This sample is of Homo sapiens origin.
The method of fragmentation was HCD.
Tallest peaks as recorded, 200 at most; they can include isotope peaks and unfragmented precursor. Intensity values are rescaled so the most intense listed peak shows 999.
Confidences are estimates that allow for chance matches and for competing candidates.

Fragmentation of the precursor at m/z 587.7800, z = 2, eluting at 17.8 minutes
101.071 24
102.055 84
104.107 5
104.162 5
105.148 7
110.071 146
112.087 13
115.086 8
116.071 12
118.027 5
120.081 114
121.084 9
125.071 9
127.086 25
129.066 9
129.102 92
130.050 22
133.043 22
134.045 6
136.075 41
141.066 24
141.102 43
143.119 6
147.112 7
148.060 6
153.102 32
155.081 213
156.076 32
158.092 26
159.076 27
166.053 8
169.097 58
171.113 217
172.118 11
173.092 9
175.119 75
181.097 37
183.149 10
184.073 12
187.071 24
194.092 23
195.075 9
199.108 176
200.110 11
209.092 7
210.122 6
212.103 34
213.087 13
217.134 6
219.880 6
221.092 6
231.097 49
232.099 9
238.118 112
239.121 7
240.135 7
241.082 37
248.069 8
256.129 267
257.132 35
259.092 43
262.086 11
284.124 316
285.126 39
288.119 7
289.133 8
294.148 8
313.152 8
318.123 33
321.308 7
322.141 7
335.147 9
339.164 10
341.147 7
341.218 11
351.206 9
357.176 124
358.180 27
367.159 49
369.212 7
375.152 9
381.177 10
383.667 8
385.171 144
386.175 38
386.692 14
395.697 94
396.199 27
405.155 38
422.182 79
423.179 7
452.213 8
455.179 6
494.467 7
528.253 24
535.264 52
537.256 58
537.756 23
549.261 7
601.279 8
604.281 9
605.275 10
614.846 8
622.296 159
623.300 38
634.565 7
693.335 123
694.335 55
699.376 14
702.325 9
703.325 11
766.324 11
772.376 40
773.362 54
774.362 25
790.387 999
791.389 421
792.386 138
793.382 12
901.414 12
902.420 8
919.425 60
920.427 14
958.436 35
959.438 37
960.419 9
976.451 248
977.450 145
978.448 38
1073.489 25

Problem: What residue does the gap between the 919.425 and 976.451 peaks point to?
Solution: The gap comes to 57.026. The residue that fits is glycine (G), residue mass 57.021.

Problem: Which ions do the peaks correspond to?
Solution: [(175.119, "y1"), (335.147, "y2"), (422.182, "y3"), (535.264, "y4"), (622.296, "y5"), (693.335, "y6"), (790.387, "y7"), (395.697, "y7++"), (919.425, "y8"), (976.451, "y9"), (537.256, "y10++"), (199.108, "b2"), (256.129, "b3"), (385.171, "b4"), (158.092, "y1-NH3"), (318.123, "y2-NH3"), (405.155, "y3-NH3"), (604.281, "y5-H2O"), (605.275, "y5-NH3"), (772.376, "y7-H2O"), (773.362, "y7-NH3"), (386.692, "y7-H2O++"), (901.414, "y8-H2O"), (958.436, "y9-H2O"), (528.253, "y10-H2O++"), (181.097, "b2-H2O"), (238.118, "b3-H2O"), (367.159, "b4-H2O"), (171.113, "a2"), (357.176, "a4"), (127.086, "int. PG-CO"), (141.066, "int. AS-H2O"), (141.102, "int. PA-CO"), (155.081, "int. PG"), (159.076, "int. AS"), (169.097, "int. PA"), (187.071, "int. GE"), (248.069, "int. SC(cam)"), (284.124, "int. PGE"), (369.212, "int. PASI"), (381.177, "int. PGEP"), (452.213, "int. PGEPA"), (102.055, "immonium E"), (112.087, "immonium R-NH3"), (133.043, "immonium C(cam)"), (134.045, "immonium C(cam) M+1"), (172.118, "a2 M+1"), (200.110, "b2 M+1"), (239.121, "b3-H2O M+1"), (257.132, "b3 M+1"), (285.126, "int. PGE M+1"), (358.180, "a4 M+1"), (386.175, "b4 M+1"), (396.199, "y7++ M+1"), (537.756, "y10++ M+1"), (623.300, "y5 M+1"), (694.335, "y6 M+1"), (774.362, "y7-NH3 M+1"), (791.389, "y7 M+1"), (792.386, "y7 M+2"), (902.420, "y8-H2O M+1"), (920.427, "y8 M+1"), (959.438, "y9-H2O M+1"), (977.450, "y9 M+1"), (978.448, "y9 M+2")]

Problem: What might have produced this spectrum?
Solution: TPGEPASISC(cam)R, probability 99%

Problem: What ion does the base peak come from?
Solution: That peak, m/z 790.387, is y7: the last 7 residues (PASISCR), charge 1+.

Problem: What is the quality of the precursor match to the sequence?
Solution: Theoretical m/z = 587.7797, thus error = +0.5 ppm.